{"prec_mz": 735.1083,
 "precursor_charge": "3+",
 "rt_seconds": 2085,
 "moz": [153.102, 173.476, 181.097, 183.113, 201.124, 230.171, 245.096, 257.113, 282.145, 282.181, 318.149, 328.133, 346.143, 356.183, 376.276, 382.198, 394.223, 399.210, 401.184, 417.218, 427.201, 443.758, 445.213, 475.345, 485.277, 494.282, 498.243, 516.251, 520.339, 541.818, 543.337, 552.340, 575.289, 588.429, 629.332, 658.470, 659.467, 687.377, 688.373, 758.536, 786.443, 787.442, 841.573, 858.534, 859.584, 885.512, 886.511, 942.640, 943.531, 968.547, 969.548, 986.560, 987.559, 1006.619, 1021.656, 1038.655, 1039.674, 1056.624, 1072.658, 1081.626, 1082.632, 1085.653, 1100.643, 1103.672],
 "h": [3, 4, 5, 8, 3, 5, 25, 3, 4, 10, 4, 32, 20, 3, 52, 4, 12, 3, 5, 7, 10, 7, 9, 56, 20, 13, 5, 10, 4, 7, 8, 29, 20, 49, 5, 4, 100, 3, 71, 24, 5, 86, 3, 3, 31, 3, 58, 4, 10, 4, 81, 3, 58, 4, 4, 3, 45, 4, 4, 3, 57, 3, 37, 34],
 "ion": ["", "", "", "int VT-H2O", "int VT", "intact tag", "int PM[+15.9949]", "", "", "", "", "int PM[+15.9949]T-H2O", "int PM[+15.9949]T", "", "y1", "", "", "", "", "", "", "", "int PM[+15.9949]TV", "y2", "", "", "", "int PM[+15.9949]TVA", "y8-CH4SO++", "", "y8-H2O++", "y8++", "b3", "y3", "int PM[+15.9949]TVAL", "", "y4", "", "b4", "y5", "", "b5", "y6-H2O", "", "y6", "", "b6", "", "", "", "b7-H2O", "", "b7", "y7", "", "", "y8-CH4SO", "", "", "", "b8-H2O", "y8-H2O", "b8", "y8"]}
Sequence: [+229.1629]-DTEIVVTLPM[+15.9949]TVALVK[+229.1629] - 99%
Molecular formula: C94[13C]8H177N19[15N]2O29S; Calculated monoisotopic mass: 2202.2951 Da; Precursor error: +3.6 ppm; Neutral mass: 2202.303 Da; Stretches of unproven order: D1-E3

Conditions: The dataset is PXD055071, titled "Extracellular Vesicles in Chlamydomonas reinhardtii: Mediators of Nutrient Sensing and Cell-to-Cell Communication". The sample was obtained from Chlamydomonas reinhardtii. Experimental condition: material: extracellular vesicles from culture medium. The protease here was trypsin. The measurements used Orbitrap Fusion as the mass spectrometer and HCD for fragmentation.